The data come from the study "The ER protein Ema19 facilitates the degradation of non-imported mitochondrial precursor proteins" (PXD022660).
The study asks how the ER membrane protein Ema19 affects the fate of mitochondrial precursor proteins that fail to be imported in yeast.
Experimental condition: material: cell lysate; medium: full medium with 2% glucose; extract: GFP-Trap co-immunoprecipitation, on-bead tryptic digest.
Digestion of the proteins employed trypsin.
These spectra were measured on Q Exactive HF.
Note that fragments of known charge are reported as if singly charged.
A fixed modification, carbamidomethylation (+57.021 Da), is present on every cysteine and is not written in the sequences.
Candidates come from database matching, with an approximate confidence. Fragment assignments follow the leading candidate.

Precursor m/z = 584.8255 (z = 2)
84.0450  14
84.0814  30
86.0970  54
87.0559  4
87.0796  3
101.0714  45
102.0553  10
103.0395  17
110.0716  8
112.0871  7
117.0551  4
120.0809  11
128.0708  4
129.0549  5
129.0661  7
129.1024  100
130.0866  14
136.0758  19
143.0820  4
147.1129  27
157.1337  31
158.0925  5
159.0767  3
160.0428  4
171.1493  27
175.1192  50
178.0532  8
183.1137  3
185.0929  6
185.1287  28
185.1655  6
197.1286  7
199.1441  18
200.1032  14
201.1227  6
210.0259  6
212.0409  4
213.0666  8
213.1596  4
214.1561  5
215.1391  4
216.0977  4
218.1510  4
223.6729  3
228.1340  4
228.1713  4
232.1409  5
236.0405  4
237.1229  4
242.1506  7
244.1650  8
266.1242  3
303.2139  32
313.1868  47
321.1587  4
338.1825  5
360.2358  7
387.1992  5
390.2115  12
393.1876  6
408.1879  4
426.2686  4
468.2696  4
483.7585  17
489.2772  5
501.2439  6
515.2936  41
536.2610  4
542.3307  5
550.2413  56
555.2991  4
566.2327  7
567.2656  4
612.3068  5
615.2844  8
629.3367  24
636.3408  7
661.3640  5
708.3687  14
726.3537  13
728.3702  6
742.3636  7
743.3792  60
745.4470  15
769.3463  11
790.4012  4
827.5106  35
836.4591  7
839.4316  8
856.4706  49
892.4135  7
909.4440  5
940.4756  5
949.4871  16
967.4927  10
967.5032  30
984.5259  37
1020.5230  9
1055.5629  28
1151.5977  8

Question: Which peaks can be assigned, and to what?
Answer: [(147.1129, "y1 +K"), (303.2139, "y2 +R"), (515.2936, "y4 +PD"), (629.3367, "y5 +N"), (743.3792, "y6 +N"), (856.4706, "y7 +L"), (984.5259, "y8 +Q"), (1055.5629, "y9 +A"), (185.1287, "b2 +LA"), (313.1868, "b3 +Q"), (426.2686, "b4 +L"), (129.1024, "y1-H2O"), (130.0866, "y1-NH3"), (612.3068, "y5-NH3"), (726.3537, "y6-NH3"), (839.4316, "y7-NH3"), (967.4927, "y8-NH3"), (483.7585, "y8-H2O++"), (636.3408, "b6-H2O"), (157.1337, "a2"), (84.0450, "immonium Q-NH3"), (84.0814, "immonium K-NH3"), (86.0970, "immonium L/I"), (87.0559, "immonium N"), (101.0714, "immonium Q"), (112.0871, "immonium R-NH3")]

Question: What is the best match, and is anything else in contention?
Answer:
* LAQLNNPDRK (firm, 99%)